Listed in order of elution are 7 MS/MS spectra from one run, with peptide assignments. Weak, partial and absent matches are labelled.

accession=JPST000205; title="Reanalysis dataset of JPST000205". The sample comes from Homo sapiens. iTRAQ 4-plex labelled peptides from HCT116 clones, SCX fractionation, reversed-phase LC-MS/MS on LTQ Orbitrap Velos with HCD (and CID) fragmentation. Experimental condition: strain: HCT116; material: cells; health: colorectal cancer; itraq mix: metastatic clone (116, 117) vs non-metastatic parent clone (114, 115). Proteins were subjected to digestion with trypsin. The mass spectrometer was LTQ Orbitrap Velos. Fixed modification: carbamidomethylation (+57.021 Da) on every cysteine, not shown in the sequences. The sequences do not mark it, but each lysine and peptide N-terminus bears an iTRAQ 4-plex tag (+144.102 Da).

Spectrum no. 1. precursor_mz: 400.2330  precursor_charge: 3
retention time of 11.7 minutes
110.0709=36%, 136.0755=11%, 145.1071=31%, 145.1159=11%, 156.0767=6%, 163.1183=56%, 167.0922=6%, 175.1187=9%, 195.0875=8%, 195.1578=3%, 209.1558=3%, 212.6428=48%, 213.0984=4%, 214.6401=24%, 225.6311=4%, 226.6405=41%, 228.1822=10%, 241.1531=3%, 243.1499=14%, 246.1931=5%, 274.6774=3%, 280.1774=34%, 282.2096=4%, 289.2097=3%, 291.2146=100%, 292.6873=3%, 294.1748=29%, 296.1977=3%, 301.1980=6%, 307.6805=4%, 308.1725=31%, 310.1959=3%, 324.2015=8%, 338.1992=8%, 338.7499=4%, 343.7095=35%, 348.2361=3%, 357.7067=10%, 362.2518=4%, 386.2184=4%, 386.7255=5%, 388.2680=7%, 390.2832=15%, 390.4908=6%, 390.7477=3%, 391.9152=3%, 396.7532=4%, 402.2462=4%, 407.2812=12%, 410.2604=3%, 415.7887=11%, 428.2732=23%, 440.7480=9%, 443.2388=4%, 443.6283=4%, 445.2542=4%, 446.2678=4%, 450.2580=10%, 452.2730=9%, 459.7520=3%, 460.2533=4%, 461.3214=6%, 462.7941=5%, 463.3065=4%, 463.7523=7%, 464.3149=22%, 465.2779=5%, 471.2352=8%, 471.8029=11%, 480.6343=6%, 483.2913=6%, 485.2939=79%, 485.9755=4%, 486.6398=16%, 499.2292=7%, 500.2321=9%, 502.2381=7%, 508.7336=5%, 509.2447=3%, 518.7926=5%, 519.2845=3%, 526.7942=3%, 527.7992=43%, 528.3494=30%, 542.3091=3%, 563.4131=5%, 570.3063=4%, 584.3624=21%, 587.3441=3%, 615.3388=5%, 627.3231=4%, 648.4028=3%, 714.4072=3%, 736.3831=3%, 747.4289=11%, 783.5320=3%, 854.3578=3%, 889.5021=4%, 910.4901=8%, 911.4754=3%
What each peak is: nothing assigned
Shortlist: unknown

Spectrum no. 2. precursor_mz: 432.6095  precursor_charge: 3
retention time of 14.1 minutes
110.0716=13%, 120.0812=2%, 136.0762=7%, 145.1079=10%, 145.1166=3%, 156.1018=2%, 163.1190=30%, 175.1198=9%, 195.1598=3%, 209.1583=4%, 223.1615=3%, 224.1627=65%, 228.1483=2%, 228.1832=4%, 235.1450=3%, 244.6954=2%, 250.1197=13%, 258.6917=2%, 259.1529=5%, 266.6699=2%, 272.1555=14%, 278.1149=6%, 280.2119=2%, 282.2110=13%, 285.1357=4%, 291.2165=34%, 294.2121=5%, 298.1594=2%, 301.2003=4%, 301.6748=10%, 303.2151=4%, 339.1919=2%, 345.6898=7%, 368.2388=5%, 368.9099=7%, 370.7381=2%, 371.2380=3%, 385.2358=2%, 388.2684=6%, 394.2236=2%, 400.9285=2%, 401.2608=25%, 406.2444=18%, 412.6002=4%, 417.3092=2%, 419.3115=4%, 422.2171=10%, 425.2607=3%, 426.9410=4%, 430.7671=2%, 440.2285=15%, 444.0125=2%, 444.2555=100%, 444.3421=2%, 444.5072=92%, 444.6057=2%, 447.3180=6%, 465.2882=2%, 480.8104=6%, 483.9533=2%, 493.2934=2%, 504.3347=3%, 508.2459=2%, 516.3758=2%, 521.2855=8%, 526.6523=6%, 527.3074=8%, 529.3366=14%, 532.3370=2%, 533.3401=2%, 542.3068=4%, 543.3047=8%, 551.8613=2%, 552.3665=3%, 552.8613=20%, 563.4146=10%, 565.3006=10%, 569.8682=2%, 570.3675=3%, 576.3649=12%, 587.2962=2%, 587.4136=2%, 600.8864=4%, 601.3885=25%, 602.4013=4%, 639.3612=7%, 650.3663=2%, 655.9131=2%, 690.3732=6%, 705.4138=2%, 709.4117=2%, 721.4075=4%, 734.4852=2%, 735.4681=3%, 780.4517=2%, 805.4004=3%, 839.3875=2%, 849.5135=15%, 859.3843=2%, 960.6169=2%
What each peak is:
ion	m/z
y1	175.1198
y2	447.3180
y2^2	224.1627
y4	709.4117
y5	780.4517
b1	417.3092
b1^2	209.1583
b2	516.3758
b2^2	258.6917
b3	587.4136
b3^2	294.2121
b4	734.4852
b5	849.5135
b5^2	425.2607
prec-NH3^3	426.9410
Imm-F	120.0812
whole tag	145.1079
Shortlist: {"KVAFDKR": "leaning"}

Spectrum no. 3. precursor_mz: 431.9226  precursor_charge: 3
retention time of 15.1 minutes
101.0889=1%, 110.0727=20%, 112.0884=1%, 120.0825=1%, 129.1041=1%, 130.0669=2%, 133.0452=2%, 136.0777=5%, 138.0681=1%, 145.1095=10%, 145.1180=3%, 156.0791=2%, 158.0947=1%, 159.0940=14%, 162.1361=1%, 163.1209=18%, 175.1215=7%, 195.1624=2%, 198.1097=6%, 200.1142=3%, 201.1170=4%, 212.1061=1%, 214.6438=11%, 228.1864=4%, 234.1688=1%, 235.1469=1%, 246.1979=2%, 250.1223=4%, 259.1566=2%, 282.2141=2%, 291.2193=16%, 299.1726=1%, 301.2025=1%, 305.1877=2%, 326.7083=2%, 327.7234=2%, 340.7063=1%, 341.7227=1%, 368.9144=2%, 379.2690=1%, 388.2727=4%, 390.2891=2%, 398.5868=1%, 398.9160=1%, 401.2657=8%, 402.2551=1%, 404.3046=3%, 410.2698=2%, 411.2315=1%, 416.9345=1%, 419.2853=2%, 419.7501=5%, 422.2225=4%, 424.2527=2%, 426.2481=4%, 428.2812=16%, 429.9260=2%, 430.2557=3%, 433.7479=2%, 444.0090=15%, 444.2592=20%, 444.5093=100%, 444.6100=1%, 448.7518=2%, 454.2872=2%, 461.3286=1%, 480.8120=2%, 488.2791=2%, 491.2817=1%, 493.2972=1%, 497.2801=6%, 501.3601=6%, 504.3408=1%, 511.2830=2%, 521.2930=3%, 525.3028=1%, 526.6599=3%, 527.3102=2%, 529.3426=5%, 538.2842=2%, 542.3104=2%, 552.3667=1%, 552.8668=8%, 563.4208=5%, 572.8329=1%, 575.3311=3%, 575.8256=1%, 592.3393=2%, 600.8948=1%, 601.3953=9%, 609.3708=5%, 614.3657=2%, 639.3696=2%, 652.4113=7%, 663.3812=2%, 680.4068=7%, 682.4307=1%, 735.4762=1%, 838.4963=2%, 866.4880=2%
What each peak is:
ion	m/z
y1	291.2193
y2	428.2812
y2^2	214.6438
y3	614.3657
y6^2	448.7518
y7^2	497.2801
b4	609.3708
b4^2	305.1877
b5	680.4068
b5^2	340.7063
b6	866.4880
b6^2	433.7479
y2-H2O	410.2698
y3-NH3^2	299.1726
b4-NH3	592.3393
b5-NH3	663.3812
a5	652.4113
a6	838.4963
prec-NH3^3	426.2481
Imm-H	110.0727
Imm-R-NH3	112.0884
Imm-W	159.0940
whole tag	145.1095
Shortlist: {"RPPNAWHK": "leaning"}

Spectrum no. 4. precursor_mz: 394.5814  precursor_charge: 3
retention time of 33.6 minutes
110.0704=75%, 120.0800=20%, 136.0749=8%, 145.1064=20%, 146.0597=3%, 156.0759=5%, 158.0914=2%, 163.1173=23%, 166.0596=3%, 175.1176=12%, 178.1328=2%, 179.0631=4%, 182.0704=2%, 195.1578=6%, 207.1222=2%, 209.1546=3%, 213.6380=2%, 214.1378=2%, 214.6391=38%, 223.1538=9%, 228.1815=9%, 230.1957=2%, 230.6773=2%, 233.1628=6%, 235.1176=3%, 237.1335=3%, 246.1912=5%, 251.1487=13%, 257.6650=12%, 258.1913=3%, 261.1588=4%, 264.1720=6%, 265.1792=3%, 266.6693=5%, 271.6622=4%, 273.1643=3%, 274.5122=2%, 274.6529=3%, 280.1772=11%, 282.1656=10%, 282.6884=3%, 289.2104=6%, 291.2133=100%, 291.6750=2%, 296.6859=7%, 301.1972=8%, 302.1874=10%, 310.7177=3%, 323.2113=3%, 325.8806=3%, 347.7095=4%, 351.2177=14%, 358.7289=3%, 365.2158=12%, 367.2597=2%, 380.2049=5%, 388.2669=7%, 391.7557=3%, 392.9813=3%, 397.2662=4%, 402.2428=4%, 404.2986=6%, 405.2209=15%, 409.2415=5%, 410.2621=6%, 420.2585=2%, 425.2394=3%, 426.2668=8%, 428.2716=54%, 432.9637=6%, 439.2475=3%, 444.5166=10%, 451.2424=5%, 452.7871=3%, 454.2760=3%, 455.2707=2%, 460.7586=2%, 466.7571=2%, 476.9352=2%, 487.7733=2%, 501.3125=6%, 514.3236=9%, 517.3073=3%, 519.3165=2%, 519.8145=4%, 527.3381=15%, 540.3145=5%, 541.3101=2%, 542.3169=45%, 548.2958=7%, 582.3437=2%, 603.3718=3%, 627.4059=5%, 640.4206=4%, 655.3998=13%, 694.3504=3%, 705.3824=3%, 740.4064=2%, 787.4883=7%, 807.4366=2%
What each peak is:
ion	m/z
y1	291.2133
y2	428.2716
y2^2	214.6391
y3	527.3381
y3^2	264.1720
y4	640.4206
y5	787.4883
b1	282.1656
b3	542.3169
b3^2	271.6622
b4	655.3998
y2-H2O	410.2621
a3	514.3236
a4	627.4059
internal-LF-CO	233.1628
internal-VH	237.1335
internal-LF	261.1588
Imm-H	110.0704
Imm-F	120.0800
whole tag	145.1064
Shortlist: {"HLFIVHK": "leaning"}

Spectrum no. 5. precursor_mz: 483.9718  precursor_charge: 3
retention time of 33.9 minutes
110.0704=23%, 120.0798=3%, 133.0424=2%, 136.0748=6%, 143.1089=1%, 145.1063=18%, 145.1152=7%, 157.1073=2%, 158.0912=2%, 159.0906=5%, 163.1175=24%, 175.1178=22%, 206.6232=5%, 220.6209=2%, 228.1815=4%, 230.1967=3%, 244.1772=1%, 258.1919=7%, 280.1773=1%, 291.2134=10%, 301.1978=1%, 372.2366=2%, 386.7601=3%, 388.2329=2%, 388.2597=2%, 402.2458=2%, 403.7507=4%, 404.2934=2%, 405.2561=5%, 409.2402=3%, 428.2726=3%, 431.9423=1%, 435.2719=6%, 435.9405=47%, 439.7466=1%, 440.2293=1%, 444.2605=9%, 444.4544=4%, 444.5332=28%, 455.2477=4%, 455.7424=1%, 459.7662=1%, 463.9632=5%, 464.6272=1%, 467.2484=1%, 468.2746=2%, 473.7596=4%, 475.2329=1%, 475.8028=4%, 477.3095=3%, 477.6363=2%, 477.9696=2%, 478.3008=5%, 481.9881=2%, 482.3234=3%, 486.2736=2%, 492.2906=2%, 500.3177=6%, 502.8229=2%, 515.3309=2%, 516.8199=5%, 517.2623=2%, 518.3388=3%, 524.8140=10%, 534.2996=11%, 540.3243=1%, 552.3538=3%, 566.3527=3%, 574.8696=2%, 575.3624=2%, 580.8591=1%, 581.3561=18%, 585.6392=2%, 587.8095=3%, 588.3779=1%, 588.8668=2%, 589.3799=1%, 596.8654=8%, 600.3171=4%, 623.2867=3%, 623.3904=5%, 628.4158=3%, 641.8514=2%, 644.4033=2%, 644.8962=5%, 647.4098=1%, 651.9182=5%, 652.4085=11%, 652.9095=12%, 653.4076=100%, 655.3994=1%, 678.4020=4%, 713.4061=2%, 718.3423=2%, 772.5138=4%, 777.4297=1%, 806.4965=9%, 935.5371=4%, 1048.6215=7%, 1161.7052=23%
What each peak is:
ion	m/z
y1	175.1178
y3	388.2329
y8^2	475.8028
y10^2	588.8668
b3	500.3177
b9	1161.7052
b9^2	581.3561
y1-H2O	157.1073
y1-NH3	158.0912
y4-NH3	468.2746
y6-NH3	678.4020
b3-H2O	482.3234
prec-H2O^3	477.9696
prec-NH3^3	478.3008
whole tag	145.1063
Shortlist: {"ELLVRLPPVNR": "doubtful", "FLEQRAKIR with an M+1 precursor": "doubtful"}

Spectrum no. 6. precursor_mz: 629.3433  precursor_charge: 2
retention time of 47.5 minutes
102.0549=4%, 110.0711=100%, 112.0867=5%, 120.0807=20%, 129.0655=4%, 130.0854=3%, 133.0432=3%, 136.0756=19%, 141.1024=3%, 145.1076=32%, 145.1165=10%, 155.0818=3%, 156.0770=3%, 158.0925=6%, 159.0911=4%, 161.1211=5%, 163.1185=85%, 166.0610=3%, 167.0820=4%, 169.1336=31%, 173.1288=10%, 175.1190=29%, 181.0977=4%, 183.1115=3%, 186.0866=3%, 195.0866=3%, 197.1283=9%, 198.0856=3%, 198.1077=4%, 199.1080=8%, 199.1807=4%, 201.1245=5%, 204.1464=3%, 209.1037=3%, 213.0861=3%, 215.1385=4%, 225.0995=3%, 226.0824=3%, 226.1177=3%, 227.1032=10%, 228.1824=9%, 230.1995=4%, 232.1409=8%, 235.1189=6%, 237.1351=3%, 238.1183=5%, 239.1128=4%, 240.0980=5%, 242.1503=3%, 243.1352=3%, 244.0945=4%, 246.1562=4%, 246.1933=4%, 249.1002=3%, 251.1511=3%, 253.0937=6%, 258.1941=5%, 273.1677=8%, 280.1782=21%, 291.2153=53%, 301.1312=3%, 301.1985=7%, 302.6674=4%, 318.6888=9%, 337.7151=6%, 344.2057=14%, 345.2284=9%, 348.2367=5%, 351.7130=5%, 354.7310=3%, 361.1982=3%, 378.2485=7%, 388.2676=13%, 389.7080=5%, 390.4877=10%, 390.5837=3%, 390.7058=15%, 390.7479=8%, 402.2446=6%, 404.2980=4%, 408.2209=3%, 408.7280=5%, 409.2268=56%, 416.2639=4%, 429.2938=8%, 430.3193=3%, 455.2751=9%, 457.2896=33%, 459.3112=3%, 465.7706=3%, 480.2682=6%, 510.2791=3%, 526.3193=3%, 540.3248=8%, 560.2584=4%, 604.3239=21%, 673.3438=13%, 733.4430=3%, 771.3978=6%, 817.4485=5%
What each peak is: nothing assigned
Shortlist: no confident match

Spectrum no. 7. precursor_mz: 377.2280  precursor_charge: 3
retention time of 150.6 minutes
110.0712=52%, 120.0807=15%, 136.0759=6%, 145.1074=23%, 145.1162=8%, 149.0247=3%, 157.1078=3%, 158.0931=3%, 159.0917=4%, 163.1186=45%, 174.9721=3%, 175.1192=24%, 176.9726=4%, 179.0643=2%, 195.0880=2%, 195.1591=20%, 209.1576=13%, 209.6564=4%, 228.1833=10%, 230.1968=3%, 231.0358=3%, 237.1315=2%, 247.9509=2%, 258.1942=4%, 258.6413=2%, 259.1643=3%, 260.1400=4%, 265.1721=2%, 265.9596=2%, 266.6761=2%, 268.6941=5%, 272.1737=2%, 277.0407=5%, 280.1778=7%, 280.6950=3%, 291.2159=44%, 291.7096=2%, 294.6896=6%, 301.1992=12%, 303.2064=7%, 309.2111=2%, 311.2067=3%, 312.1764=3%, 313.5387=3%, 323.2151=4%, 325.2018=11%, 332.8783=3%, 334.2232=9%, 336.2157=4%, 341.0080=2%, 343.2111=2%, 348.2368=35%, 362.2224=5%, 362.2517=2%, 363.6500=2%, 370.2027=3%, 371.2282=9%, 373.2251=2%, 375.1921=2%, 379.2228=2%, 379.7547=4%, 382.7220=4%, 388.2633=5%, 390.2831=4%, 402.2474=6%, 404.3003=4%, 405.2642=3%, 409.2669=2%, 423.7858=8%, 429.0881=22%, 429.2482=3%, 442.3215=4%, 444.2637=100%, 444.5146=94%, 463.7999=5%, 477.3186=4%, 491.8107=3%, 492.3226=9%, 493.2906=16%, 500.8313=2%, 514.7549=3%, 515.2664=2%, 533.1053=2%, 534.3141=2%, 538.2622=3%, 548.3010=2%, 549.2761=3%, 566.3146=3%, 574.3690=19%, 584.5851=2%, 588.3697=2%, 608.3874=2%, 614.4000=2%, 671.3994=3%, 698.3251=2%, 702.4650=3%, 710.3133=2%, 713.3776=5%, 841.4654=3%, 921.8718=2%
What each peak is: nothing assigned
Shortlist: none found